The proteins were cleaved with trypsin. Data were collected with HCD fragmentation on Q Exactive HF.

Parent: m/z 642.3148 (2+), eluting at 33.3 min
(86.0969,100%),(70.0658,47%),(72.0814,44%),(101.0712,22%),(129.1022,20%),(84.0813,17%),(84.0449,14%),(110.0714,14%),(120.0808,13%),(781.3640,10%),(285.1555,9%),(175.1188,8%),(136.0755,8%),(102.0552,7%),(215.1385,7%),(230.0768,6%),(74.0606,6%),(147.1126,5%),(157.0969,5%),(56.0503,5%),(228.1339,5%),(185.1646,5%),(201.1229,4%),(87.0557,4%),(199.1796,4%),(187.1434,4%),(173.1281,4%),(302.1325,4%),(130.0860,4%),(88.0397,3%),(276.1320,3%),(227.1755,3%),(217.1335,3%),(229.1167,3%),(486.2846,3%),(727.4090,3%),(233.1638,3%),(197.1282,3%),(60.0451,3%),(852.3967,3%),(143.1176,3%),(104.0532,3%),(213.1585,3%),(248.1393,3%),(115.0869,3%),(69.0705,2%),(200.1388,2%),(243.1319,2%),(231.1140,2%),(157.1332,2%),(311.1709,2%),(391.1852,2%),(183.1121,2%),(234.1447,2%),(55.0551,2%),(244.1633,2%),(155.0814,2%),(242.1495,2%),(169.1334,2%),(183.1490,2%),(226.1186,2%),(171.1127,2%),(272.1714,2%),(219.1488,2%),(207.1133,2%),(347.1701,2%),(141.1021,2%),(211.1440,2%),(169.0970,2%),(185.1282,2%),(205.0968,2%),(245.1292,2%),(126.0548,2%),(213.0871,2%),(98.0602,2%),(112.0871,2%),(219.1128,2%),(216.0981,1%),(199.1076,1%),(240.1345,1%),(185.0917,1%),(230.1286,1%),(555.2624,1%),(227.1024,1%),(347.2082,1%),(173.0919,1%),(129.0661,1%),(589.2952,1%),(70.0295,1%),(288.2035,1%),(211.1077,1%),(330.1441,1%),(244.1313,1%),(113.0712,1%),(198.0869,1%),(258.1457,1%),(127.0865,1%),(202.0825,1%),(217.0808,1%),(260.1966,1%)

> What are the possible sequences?
1. GVQFAPFSTC(+71.04)R 85%

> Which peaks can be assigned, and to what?
imm(S): 60.05
imm(P): 70.07
imm(V): 72.08
imm(T): 74.06
imm(Q-NH3): 84.04
imm(Q): 101.07
imm(R-NH3): 112.09
imm(F): 120.08
a2: 129.10
b2: 157.10
y1: 175.12
b3: 285.16
int QFA: 347.17
y6++: 391.19
y9-H2O++: 555.26
y6: 781.36
y7: 852.40